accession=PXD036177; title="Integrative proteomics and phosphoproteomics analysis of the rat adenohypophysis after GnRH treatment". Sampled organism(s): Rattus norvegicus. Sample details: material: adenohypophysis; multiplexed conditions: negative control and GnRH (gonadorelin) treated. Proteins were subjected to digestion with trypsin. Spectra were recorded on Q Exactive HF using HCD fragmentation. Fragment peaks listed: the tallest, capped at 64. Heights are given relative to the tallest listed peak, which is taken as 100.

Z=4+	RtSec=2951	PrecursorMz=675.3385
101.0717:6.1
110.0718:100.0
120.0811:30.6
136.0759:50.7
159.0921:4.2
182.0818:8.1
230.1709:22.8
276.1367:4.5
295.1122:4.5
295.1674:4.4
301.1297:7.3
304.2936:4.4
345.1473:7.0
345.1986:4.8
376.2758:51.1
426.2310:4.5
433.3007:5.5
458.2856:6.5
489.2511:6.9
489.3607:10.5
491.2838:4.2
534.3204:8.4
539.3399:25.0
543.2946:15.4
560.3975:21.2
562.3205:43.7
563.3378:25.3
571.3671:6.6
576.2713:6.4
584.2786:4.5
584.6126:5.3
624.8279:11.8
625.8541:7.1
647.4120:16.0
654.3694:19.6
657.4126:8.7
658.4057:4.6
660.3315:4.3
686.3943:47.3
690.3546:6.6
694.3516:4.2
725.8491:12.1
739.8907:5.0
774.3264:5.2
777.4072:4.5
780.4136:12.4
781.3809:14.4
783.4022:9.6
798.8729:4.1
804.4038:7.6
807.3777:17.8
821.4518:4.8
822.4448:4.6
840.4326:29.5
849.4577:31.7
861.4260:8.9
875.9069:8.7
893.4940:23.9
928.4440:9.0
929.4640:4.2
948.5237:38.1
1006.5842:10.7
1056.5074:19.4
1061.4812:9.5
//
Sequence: (tmt)-DLIDYVHYMVENHGEDYK(tmt)
Probability correct: 99%
Chemical formula: C116[13C]8H182N26[15N]2O37S; Calculated monoisotopic mass: 2697.3150 Da; Mass error: +3.6 ppm; Explained intensity: 61%; Protein: Nucleolar protein 16 (Nop16, Q1RP77); Location: 114-131; Observed mass: 2697.325 Da
Explained peaks:
110.0718,imm. H
136.0759,imm. Y
230.1709,tag ion
295.1122,internal-YM
301.1297,internal-HY
345.1986,b1+
376.2758,y1+
458.2856,b2+
489.2511,y6++
539.3399,y2+
543.2946,b7++
571.3671,b3+
584.2786,y12+++
584.6126,y12+++ isotope
624.8279,b8++
654.3694,y3+
660.3315,y9++
686.3943,b4+
690.3546,b9++
725.8491,y10++
739.8907,b10++
783.4022,y4+
798.8729,y11-NH3++
804.4038,b11++
807.3777,y11++
840.4326,y5+
849.4577,b5+
861.4260,b12++
875.9069,y12++
948.5237,b6+